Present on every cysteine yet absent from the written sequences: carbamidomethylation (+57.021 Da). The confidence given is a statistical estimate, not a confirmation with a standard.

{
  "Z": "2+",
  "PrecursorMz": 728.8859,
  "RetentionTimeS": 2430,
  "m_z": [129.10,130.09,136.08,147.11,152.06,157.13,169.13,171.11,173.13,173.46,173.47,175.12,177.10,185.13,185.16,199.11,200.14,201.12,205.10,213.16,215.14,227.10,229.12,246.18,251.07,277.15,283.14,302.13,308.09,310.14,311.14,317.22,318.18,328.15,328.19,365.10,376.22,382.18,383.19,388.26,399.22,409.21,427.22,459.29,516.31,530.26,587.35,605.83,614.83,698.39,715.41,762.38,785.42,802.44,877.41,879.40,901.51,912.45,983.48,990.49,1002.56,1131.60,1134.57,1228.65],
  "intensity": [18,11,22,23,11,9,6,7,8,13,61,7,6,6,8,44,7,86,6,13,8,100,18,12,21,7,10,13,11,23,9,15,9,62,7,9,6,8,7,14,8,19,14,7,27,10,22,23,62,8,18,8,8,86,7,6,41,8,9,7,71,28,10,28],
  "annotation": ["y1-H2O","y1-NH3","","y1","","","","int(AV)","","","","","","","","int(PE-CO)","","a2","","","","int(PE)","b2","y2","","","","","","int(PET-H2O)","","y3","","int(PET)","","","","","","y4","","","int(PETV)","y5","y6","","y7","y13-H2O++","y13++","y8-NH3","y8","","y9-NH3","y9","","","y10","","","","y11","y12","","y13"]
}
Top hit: DIPETVSQAGAAAVK (0.99)
PTMs: none
Formula: C62H105N17O23
Calculated mass: 1455.7569 Da
Error: +0.2 ppm
Matched intensity: 69%
Bond coverage: 13 of 14
Order not shown by the fragments: D1-I2

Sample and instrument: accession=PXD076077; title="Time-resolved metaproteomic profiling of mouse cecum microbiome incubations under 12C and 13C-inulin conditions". Cleaved with trypsin. Fragmentation was carried out by HCD, with Orbitrap Fusion as the instrument.